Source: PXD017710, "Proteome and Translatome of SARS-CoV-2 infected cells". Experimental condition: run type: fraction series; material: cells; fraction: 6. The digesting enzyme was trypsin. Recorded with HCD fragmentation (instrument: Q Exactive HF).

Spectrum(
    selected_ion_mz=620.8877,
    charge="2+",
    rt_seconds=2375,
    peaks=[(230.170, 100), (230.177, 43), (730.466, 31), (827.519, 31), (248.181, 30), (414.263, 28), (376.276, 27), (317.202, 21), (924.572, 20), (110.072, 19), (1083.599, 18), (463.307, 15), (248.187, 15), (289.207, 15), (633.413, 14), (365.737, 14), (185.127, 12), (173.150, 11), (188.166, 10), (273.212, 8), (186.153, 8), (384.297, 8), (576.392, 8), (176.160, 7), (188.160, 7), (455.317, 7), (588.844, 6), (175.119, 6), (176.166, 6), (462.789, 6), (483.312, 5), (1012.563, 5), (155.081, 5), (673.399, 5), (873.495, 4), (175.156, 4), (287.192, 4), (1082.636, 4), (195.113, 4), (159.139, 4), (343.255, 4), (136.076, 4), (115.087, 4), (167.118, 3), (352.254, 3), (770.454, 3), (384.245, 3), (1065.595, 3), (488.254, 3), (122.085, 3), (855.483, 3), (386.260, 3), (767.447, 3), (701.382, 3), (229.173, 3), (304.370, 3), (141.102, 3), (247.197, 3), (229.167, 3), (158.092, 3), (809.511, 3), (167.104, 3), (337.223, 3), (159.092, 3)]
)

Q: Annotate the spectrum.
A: 376.276 -> y1, 463.307 -> y2, 576.392 -> y3, 633.413 -> y4, 730.466 -> y5, 365.737 -> y5++, 827.519 -> y6, 924.572 -> y7, 462.789 -> y7++, 317.202 -> b1, 809.511 -> y6-H2O, 289.207 -> a1, 386.260 -> a2, 483.312 -> a3, 230.170 -> intact tag

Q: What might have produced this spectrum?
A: [TMT6plex]-SPPPGLSK[TMT6plex]
Match confidence: 99%

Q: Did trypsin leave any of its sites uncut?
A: No missed cleavages.